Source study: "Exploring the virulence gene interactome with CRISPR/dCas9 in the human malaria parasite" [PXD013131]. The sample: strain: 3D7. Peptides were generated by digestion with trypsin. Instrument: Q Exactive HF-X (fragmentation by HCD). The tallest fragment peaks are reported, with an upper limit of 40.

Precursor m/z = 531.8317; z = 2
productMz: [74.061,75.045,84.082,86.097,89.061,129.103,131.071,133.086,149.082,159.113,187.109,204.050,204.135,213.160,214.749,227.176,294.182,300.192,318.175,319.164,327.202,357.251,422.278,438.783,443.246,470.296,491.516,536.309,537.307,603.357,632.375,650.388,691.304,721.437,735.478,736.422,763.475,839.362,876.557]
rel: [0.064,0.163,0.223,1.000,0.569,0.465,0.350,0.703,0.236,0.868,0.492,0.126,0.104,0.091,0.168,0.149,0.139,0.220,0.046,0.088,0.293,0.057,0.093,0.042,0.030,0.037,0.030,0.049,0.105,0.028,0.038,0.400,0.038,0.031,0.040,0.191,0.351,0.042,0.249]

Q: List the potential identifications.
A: SVIILDKFK
Confidence in the match: high
Lower-ranked matches: none found

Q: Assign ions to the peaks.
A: 84.082 is imm K-NH3; 86.097 is imm L/I; 129.103 is y1-H2O; 159.113 is a2; 187.109 is b2; 213.160 is internal VI; 227.176 is internal II; 294.182 is y2; 300.192 is b3; 422.278 is y3; 438.783 is y7 2+; 470.296 is internal ILDK; 537.307 is y4; 632.375 is y5-H2O; 650.388 is y5; 763.475 is y6; 876.557 is y7

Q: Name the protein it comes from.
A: Glideosome-associated connector (PF3D7_1361800, A0A5K1K8J3), residues 239 to 247.

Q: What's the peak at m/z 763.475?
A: The identity of the m/z 763.475 peak is y6: the last 6 residues (ILDKFK), charge 1+.

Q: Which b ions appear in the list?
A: b2 and b3.